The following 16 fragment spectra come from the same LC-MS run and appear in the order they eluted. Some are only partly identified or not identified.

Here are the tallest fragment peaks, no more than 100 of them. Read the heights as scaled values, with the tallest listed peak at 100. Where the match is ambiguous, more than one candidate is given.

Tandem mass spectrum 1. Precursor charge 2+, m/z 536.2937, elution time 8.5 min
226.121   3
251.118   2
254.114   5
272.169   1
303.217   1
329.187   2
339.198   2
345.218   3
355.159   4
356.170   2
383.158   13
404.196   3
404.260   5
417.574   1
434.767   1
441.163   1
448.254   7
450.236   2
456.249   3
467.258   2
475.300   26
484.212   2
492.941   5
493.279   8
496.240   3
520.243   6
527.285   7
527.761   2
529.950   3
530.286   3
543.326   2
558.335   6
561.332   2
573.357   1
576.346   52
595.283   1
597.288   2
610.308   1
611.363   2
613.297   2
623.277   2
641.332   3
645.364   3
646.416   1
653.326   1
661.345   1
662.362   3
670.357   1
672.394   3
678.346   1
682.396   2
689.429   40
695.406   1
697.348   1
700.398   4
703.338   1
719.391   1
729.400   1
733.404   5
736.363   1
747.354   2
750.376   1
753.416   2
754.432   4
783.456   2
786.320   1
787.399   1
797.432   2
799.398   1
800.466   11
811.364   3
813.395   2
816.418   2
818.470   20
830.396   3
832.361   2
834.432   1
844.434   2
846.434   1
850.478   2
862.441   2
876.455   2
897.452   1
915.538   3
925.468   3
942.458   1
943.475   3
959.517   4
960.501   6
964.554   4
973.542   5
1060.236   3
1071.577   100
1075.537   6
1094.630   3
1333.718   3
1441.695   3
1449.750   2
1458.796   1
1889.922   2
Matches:
1) N[-17.0265]GVELTATRK (prob. 70%)
2) something unlisted (prob. 30%)
Neutral mass: 1070.573 Da
What each peak is: 303.217 (y2), 404.260 (y3), 475.300 (y4), 576.346 (y5), 689.429 (y6), 345.218 (y6++), 818.470 (y7), 254.114 (b3), 383.158 (b4), 496.240 (b5), 597.288 (b6), 925.468 (b9), 558.335 (y5-H2O), 672.394 (y6-NH3), 800.466 (y7-H2O), 226.121 (a3), 355.159 (a4), 527.285 (p-H2O++), 1071.577 (p)

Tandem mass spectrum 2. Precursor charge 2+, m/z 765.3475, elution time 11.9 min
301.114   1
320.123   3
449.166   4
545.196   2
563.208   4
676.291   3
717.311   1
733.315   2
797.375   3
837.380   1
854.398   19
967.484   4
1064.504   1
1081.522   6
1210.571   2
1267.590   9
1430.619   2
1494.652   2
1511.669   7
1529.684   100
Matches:
1) [+27.9949]-AYGENIGYSEKDR (prob. 85%)
2) something unlisted (prob. 15%)
Explained intensity: 93%
Backbone bonds with an ion: 6 of 12
Neutral mass: 1528.680 Da
What each peak is: 797.375 (y6), 854.398 (y7), 967.484 (y8), 1081.522 (y9), 1210.571 (y10), 1267.590 (y11), 320.123 (b3), 449.166 (b4), 563.208 (b5), 676.291 (b6), 733.315 (b7), 837.380 (y7-NH3), 1064.504 (y9-NH3), 545.196 (b5-H2O), 1529.684 (p), 301.114 (int. GEN)

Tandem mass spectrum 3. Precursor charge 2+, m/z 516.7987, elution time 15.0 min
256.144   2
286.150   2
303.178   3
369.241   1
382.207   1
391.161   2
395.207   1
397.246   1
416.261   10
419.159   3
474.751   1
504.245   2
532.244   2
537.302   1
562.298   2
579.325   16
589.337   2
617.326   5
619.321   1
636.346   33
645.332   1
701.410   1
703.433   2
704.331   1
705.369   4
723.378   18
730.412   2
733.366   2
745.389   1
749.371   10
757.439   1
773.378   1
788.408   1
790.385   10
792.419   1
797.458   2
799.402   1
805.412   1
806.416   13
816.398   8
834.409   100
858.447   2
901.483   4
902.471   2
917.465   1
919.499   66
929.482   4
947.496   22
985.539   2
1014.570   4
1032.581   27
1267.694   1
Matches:
1) LLT[-18.0106]SGYLQR (prob. 85%)
2) something unlisted (prob. 15%)
Explained intensity: 53%
Backbone bonds with an ion: 7 of 8
Neutral mass: 1031.583 Da
What each peak is: 303.178 (y2), 416.261 (y3), 579.325 (y4), 636.346 (y5), 723.378 (y6), 806.416 (y7), 919.499 (y8), 397.246 (b4), 617.326 (b6), 730.412 (b7), 286.150 (y2-NH3), 562.298 (y4-NH3), 619.321 (y5-NH3), 705.369 (y6-H2O), 788.408 (y7-H2O), 901.483 (y8-H2O), 902.471 (y8-NH3), 589.337 (a6), 1032.581 (p), 391.161 (int. T[-18.0106]SGY)

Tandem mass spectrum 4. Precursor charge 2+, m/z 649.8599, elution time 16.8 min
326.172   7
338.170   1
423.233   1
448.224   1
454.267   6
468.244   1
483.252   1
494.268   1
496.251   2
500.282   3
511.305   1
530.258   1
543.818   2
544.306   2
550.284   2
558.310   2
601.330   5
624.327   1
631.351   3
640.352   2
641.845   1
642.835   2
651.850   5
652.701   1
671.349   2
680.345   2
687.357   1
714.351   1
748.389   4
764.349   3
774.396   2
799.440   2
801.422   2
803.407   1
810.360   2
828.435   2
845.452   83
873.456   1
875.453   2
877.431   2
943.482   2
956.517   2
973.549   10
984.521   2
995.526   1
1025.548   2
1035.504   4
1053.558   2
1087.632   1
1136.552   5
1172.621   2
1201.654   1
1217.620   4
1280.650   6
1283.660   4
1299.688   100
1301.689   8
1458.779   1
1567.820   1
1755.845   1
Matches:
1) PDLKPFTPEVR (prob. 99%)
Explained intensity: 40%
Backbone bonds with an ion: 8 of 10
Neutral mass: 1297.705 Da
What each peak is: 500.282 (y4), 601.330 (y5), 748.389 (y6), 845.452 (y7), 423.233 (y7++), 973.549 (y8), 543.818 (y9++), 1201.654 (y10), 326.172 (b3), 454.267 (b4), 799.440 (b7), 1025.548 (b9), 483.252 (y4-NH3), 828.435 (y7-NH3), 956.517 (y8-NH3)

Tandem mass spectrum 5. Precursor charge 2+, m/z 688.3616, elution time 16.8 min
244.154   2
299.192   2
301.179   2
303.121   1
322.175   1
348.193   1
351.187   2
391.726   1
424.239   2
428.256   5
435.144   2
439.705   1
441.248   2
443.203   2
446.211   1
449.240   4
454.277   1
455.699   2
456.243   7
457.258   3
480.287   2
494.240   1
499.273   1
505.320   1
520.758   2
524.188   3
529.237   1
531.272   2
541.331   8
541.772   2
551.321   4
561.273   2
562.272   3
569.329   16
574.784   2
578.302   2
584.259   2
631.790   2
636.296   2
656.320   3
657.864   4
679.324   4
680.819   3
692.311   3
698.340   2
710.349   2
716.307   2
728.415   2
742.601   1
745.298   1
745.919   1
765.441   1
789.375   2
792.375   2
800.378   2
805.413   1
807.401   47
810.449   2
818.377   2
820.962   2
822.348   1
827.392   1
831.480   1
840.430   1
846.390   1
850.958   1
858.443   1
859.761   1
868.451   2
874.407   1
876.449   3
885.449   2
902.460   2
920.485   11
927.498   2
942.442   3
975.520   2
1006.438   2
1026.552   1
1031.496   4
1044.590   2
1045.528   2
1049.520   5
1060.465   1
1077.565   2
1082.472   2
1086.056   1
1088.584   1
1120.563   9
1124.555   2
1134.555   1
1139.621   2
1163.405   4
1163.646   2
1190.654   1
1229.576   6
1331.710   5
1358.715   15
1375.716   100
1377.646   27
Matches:
1) K[+27.9949]VAEIPFNSTNK (prob. 75%)
2) [+27.9949]-KVAEIPFNSTNK (prob. 10%)
3) something unlisted (prob. 15%)
Neutral mass: 1374.709 Da
What each peak is under the best match: 449.240 (y4), 710.349 (y6), 807.401 (y7), 920.485 (y8), 1049.520 (y9), 1120.563 (y10), 456.243 (b4), 569.329 (b5), 927.498 (b8), 551.321 (b5-H2O), 541.331 (a5), 1375.716 (p)

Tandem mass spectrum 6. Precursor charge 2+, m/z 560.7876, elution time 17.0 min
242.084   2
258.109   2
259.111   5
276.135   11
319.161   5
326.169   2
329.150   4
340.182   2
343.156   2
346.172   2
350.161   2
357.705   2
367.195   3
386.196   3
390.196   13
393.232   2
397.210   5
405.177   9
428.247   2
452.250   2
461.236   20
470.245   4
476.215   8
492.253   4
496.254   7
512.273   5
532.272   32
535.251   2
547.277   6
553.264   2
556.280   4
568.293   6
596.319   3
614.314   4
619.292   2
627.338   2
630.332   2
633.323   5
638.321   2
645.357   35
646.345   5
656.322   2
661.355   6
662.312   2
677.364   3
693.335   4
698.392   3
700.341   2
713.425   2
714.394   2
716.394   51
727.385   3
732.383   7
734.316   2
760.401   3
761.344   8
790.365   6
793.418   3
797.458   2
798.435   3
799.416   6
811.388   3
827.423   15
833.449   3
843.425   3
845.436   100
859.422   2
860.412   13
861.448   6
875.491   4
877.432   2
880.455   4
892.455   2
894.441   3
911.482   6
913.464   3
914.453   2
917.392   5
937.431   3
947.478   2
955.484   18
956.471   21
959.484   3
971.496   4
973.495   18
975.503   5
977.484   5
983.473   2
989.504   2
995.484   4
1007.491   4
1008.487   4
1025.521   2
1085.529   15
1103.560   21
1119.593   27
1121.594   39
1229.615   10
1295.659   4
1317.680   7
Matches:
1) FQEALAAAGDK (prob. 99%)
Explained intensity: 48%
Backbone bonds with an ion: 8 of 10
Neutral mass: 1119.561 Da
What each peak is: 319.161 (y3), 390.196 (y4), 461.236 (y5), 532.272 (y6), 645.357 (y7), 716.394 (y8), 845.436 (y9), 973.495 (y10), 276.135 (b2), 405.177 (b3), 476.215 (b4), 827.423 (y9-H2O), 955.484 (y10-H2O), 956.471 (y10-NH3), 259.111 (b2-NH3), 258.109 (int. QE)

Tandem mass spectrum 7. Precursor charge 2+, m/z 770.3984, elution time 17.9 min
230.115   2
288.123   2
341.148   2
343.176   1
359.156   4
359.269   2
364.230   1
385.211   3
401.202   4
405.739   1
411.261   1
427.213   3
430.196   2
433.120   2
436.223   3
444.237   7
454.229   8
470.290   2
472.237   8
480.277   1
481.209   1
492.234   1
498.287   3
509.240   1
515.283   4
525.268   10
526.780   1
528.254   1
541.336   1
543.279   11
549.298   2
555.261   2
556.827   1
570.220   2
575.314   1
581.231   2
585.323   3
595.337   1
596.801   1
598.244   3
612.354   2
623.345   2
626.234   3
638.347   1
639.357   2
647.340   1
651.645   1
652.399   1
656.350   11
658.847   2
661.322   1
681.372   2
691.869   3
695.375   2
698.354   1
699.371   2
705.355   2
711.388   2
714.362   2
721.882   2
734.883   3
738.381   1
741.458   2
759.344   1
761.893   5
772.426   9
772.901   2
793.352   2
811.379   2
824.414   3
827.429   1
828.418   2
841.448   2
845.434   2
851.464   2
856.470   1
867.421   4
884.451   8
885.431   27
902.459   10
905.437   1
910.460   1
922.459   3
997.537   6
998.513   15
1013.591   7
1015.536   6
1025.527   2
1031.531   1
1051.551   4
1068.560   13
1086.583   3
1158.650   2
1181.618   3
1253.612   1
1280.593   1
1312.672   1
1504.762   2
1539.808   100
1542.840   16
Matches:
1) ASAELALGE[-18.0106]NNEVLK (prob. 45%)
2) something unlisted (prob. 55%)
Neutral mass: 1538.782 Da
What each peak is: 359.269 (y3), 827.429 (y7), 884.451 (y8), 997.537 (y9), 1068.560 (y10), 734.883 (y14++), 230.115 (b3), 359.156 (b4), 472.237 (b5), 543.279 (b6), 656.350 (b7), 824.414 (b9), 1280.593 (b13), 470.290 (y4-H2O), 585.323 (y5-NH3), 699.371 (y6-NH3), 867.421 (y8-NH3), 1051.551 (y10-NH3), 647.340 (y12-NH3++), 341.148 (b4-H2O), 454.229 (b5-H2O), 525.268 (b6-H2O), 638.347 (b7-H2O), 695.375 (b8-H2O), 515.283 (a6), 761.893 (p-NH3++), 1539.808 (p), 385.211 (int. AELA), 401.202 (int. SAEL)

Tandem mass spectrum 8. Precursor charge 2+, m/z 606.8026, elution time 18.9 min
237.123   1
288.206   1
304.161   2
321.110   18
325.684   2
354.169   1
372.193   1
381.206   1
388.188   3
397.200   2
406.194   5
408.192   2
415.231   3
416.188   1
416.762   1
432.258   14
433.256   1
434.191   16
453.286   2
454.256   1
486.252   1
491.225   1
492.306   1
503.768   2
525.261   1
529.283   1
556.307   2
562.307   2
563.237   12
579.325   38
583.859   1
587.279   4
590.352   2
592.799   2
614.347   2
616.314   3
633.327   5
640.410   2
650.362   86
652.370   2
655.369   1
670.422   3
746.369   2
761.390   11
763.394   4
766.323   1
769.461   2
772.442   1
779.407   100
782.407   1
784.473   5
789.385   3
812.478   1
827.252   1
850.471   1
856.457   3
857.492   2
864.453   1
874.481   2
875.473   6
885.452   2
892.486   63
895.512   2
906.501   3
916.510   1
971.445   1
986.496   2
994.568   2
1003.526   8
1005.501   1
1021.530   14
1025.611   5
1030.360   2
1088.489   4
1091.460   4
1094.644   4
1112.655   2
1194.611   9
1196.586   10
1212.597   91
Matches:
1) [+27.9949]-YELEAFKER (prob. 90%)
Explained intensity: 79%
Backbone bonds with an ion: 7 of 8
Neutral mass: 1211.591 Da
What each peak is: 304.161 (y2), 432.258 (y3), 579.325 (y4), 650.362 (y5), 325.684 (y5++), 779.407 (y6), 892.486 (y7), 1021.530 (y8), 321.110 (b2), 434.191 (b3), 563.237 (b4), 415.231 (y3-NH3), 562.307 (y4-NH3), 633.327 (y5-NH3), 761.390 (y6-H2O), 381.206 (y6-H2O++), 874.481 (y7-H2O), 875.473 (y7-NH3), 1003.526 (y8-H2O), 416.188 (b3-H2O), 406.194 (a3), 1212.597 (p)

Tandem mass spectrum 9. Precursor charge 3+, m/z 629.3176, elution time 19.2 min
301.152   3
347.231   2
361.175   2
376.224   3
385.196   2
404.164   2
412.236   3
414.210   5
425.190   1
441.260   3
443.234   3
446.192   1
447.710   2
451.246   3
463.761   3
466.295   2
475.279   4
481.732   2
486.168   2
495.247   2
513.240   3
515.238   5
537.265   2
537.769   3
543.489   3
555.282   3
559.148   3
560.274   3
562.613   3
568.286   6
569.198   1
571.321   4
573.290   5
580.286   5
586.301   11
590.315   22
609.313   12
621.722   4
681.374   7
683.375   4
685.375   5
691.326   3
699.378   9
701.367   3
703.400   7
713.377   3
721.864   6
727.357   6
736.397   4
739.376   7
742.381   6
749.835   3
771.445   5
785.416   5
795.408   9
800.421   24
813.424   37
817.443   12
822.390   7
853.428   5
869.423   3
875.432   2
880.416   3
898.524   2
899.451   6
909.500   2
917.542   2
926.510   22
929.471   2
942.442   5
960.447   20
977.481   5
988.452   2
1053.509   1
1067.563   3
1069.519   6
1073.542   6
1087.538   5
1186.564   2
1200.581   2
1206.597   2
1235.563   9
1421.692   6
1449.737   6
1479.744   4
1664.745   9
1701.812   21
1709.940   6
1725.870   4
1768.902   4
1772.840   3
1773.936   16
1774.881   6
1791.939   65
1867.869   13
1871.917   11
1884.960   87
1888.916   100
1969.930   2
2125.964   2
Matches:
1) AIYHTLNLC[+57.0215]N[-17.0265]IDVTQK (prob. 75%)
2) something unlisted (prob. 25%)
Neutral mass: 1884.931 Da
What each peak is: 376.224 (y3), 475.279 (y4), 590.315 (y5), 703.400 (y6), 800.421 (y7), 960.447 (y8), 1073.542 (y9), 537.265 (y9++), 701.367 (y12++), 1701.812 (y14), 586.301 (b5), 699.378 (b6), 813.424 (b7), 926.510 (b8), 463.761 (b8++), 573.290 (y5-NH3), 685.375 (y6-H2O), 942.442 (y8-H2O), 899.451 (y15-NH3++), 568.286 (b5-H2O), 681.374 (b6-H2O), 795.408 (b7-H2O), 909.500 (b8-NH3), 1069.519 (b9-NH3), 486.168 (int. C[+57.0215]N[-17.0265]ID)

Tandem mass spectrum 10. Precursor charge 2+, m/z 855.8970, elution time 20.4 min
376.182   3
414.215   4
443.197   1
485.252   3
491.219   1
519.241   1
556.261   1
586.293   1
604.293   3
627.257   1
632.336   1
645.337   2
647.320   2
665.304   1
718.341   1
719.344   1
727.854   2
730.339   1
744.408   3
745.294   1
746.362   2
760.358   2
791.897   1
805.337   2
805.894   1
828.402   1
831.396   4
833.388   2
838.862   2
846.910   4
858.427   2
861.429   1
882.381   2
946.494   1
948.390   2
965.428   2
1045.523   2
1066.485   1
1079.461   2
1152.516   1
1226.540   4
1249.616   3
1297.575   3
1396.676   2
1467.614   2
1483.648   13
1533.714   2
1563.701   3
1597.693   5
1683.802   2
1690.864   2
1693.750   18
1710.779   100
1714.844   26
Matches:
1) LNWAVNMYDLDGDGK (prob. 75%)
2) something unlisted (prob. 25%)
Neutral mass: 1709.779 Da
What each peak is: 376.182 (y4), 491.219 (y5), 604.293 (y6), 882.381 (y8), 1226.540 (y11), 1297.575 (y12), 1483.648 (y13), 1597.693 (y14), 414.215 (b3), 485.252 (b4), 586.293 (y6-H2O), 1710.779 (p)

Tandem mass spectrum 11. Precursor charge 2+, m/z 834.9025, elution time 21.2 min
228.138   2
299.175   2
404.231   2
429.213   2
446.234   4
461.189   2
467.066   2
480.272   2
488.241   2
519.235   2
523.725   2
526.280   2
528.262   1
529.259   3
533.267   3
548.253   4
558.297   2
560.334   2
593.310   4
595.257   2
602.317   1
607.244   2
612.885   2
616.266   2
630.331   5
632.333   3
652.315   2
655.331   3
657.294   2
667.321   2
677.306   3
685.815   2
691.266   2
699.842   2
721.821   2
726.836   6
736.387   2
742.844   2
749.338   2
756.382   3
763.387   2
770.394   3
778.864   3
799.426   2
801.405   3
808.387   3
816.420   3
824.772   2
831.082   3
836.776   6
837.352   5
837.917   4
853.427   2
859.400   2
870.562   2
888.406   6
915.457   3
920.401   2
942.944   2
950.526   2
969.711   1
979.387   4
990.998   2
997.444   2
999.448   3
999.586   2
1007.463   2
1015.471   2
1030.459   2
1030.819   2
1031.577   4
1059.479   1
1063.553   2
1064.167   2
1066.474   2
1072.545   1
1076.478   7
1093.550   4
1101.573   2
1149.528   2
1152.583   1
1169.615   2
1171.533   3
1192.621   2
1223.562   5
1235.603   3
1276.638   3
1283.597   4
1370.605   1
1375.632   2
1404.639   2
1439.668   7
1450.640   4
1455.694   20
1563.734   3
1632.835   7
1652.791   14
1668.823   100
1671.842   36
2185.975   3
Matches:
1) NIAFFS[-18.0106]TNC[+57.0215]VEGTAR (prob. 35%)
2) something unlisted (prob. 65%)
Neutral mass: 1667.790 Da
What each peak is: 404.231 (y4), 533.267 (y5), 632.333 (y6), 1007.463 (y9), 1076.478 (y10), 1223.562 (y11), 1370.605 (y12), 685.815 (y12++), 228.138 (b2), 299.175 (b3), 446.234 (b4), 593.310 (b5), 763.387 (b7), 888.406 (y8-H2O), 677.306 (y12-NH3++), 429.213 (b4-NH3), 859.400 (b8-H2O)

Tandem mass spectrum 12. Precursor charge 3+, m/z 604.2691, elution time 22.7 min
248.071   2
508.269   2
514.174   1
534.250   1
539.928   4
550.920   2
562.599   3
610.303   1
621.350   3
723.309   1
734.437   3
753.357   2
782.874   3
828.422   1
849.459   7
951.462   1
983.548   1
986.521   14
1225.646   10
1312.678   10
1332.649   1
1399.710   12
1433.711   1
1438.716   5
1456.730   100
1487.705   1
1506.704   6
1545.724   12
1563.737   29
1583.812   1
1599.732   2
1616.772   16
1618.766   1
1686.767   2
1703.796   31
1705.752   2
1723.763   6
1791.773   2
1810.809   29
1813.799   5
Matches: no confident match
Neutral mass: 1809.785 Da

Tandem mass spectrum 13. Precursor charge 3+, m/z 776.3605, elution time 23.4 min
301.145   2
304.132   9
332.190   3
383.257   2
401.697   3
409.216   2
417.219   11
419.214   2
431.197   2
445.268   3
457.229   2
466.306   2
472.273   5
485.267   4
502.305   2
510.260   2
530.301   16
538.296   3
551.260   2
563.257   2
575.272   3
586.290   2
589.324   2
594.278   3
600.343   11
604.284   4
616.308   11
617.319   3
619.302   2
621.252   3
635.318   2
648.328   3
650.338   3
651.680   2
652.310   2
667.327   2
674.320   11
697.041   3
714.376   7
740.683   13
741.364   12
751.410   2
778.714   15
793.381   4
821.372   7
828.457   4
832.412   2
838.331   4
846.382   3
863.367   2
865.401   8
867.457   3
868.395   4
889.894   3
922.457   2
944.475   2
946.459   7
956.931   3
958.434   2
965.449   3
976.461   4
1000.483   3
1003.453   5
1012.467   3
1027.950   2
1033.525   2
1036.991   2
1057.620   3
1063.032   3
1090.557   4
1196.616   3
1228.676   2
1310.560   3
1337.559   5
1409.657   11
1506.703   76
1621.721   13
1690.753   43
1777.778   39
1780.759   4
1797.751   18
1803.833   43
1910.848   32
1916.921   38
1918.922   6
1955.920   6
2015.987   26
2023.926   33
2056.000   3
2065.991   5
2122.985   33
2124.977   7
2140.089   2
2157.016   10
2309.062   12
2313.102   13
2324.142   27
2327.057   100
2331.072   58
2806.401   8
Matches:
1) GM[+15.9949]VLLC[+57.0215]DP[+15.9949]PYHFPDDLSYR (prob. 30%)
2) something unlisted (prob. 70%)
Neutral mass: 2326.060 Da
What each peak is: 538.296 (y4), 865.401 (y7), 1012.467 (y8), 575.272 (y9++), 1409.657 (y11), 1797.751 (y14), 1910.848 (y15), 2023.926 (y16), 2122.985 (y17), 304.132 (b3), 417.219 (b4), 530.301 (b5), 635.318 (y5-H2O), 1780.759 (y14-NH3), 1003.453 (y16-H2O++), 741.364 (b7-CH4SO), 502.305 (a5), 2327.057 (p)

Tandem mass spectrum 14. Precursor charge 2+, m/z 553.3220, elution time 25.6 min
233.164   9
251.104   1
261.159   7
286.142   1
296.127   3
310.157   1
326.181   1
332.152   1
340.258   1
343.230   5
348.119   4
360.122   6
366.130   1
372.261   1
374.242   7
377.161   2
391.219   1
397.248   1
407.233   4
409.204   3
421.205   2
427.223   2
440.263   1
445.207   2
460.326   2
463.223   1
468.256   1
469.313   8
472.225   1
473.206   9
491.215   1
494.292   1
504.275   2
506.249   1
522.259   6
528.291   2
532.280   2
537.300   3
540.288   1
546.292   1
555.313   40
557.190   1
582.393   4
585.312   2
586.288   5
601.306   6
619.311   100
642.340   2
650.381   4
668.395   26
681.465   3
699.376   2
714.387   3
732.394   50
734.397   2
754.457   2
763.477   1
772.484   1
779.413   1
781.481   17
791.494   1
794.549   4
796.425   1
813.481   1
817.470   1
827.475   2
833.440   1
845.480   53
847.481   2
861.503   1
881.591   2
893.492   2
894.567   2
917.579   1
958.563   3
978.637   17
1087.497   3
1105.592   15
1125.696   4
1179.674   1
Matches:
1) FLLLNIMNK (prob. 60%)
2) FLILPDM[+15.9949]LK (prob. 15%)
3) something unlisted (prob. 25%)
Neutral mass: 1104.629 Da
What each peak is under the best match: 619.311 (y5), 310.157 (y5++), 732.394 (y6), 958.563 (y8), 261.159 (b2), 374.242 (b3), 845.480 (b7), 469.313 (b4-H2O), 827.475 (b7-H2O), 233.164 (a2)

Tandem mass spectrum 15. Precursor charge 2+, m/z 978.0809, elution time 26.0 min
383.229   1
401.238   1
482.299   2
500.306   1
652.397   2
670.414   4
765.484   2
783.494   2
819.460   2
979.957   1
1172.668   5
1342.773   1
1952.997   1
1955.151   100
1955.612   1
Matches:
1) SLVTVLGIPQKPIIT[+27.9949]GYK (prob. 35%)
2) something unlisted (prob. 65%)
Neutral mass: 1954.147 Da
What each peak is: 819.460 (y7), 1172.668 (y10), 1342.773 (y12), 401.238 (b4), 500.306 (b5), 670.414 (b7), 783.494 (b8), 383.229 (b4-H2O), 482.299 (b5-H2O), 652.397 (b7-H2O), 765.484 (b8-H2O), 1955.151 (p)

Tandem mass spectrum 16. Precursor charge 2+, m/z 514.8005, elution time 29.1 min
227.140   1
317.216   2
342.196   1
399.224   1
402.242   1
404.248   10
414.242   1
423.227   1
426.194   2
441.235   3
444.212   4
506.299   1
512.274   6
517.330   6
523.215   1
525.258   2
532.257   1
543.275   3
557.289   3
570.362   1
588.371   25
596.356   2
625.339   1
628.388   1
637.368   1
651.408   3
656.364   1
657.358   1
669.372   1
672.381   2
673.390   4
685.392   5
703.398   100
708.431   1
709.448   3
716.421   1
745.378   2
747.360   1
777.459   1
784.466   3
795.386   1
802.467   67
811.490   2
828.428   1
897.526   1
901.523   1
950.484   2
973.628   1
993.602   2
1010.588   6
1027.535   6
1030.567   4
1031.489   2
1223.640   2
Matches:
1) [+27.9949]-VVVDALSGLK (prob. 85%)
2) something unlisted (prob. 15%)
Explained intensity: 75%
Backbone bonds with an ion: 7 of 9
Neutral mass: 1027.586 Da
What each peak is: 317.216 (y3), 404.248 (y4), 517.330 (y5), 588.371 (y6), 703.398 (y7), 802.467 (y8), 901.523 (y9), 227.140 (b2), 441.235 (b4), 512.274 (b5), 570.362 (y6-H2O), 685.392 (y7-H2O), 784.466 (y8-H2O), 423.227 (b4-H2O), 506.299 (p-NH3++), 399.224 (int. VDAL)

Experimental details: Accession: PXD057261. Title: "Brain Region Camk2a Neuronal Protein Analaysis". Derived from Mus musculus. Recorded for this sample: extract: BONCAT-labelled protein enrichment (DBCO beads). Proteolytic enzyme: trypsin. The experiment used timsTOF Pro as its mass spectrometer.